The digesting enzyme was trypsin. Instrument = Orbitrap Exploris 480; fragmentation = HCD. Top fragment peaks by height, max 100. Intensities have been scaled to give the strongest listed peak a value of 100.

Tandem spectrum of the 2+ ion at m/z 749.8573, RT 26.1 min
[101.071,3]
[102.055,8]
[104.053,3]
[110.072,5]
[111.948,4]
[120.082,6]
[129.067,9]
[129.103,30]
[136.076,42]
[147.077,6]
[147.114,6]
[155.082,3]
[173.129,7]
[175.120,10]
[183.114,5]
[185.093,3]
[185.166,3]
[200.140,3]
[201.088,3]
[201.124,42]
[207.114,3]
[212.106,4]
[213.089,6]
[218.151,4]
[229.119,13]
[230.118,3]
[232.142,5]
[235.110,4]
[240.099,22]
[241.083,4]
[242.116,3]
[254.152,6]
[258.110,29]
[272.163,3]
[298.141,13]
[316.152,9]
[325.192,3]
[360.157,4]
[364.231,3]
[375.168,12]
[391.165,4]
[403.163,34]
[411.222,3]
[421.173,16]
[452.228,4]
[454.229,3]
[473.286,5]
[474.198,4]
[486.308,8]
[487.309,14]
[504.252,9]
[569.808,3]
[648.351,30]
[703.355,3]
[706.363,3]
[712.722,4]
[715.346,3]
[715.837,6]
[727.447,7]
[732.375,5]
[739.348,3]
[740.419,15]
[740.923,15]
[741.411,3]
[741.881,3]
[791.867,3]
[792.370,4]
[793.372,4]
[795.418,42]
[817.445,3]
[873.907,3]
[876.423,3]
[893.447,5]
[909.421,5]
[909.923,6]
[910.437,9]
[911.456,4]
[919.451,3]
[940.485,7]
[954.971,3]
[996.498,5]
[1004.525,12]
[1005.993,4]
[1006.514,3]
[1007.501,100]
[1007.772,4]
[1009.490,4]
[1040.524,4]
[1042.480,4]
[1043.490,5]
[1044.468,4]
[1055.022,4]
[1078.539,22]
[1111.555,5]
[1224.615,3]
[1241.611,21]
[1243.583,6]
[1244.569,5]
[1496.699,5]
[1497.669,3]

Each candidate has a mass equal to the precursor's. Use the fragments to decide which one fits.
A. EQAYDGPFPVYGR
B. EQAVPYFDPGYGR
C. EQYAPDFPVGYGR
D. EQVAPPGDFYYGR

C: EQYAPDFPVGYGR. The matched b and y ions number 6 for A, 5 for B, 11 for C and 4 for D.

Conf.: 0.99
Peak assignments: 101.071 imm Q; 102.055 a1; 120.082 imm F; 136.076 imm Y; 175.120 y1; 185.093 int. PD-CO; 207.114 int. YA-CO; 213.089 int. PD; 230.118 a2; 232.142 y2; 235.110 int. YA; 240.099 b2-H2O; 241.083 b2-NH3; 254.152 int. PVG; 258.110 b2; 360.157 int. PDF; 403.163 b3-H2O; 421.173 b3; 452.228 y4; 474.198 b4-H2O; 504.252 y9++; 648.351 y6; 795.418 y7; 1007.501 y9; 1078.539 y10; 1241.611 y11